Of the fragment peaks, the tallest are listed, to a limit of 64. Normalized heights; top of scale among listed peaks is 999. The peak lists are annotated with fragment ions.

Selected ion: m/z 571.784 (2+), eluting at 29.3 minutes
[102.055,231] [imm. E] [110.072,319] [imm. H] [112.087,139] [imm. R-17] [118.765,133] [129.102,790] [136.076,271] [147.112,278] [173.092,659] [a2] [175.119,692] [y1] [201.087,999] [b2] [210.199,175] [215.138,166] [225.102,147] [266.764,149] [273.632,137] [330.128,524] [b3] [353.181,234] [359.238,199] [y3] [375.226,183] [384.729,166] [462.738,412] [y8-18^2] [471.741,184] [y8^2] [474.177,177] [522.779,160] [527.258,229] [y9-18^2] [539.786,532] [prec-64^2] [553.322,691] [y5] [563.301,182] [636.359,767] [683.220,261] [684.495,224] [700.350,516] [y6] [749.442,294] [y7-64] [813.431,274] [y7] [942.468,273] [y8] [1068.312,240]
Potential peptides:
1. AEEIM[+15.9949]GHAIR [confident]
Modifications: oxidation on M5
Chemical formula: C47H79N15O16S
Calculated monoisotopic mass: 1141.5550 Da
Backbone bonds with an ion: 6 of 9
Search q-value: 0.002
Protein match: Probable voltage-gated potassium channel subunit beta (AXG93_4102s1030, A0A176VXZ8)
Location: 61-70
Species: Marchantia polymorpha
Stretches of unproven order: A1-E2, G6-H7, A8-I9

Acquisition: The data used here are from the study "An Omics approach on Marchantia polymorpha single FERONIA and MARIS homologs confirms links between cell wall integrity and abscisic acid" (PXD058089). The sample was obtained from Marchantia polymorpha. Sample conditions: run type: fraction series; material: thallus with rhizoids; pooled conditions: Tak-1, Tak-2, Mpfer-1, Mpmri-1; extract: strong cation exchange fractionation; fraction: SCX fraction 8. enzyme=trypsin. The measurements used Q Exactive Plus as the mass spectrometer and HCD for fragmentation.